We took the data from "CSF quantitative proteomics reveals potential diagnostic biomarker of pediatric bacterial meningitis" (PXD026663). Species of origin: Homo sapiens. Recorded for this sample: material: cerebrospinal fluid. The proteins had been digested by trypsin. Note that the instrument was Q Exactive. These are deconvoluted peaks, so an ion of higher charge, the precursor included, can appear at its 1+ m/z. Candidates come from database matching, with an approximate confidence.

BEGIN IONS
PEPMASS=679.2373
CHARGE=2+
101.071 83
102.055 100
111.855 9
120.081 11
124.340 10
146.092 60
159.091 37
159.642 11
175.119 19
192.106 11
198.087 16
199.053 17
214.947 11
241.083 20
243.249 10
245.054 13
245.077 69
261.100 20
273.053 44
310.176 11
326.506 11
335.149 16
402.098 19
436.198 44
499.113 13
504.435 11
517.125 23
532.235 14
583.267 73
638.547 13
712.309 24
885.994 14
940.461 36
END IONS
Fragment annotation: 175.119 (y1) | 335.149 (y2) | 436.198 (y3) | 583.267 (y4) | 712.309 (y5) | 273.053 (b2) | 402.098 (b3) | 517.125 (b4) | 499.113 (b4-H2O) | 102.055 (imm. E) | 120.081 (imm. F)
Proposed peptide: C(pyrocam)EEDEEFTC(cam)R
Assignment confidence: moderate, 75%
Alternative assignments: anything else, very low, 25%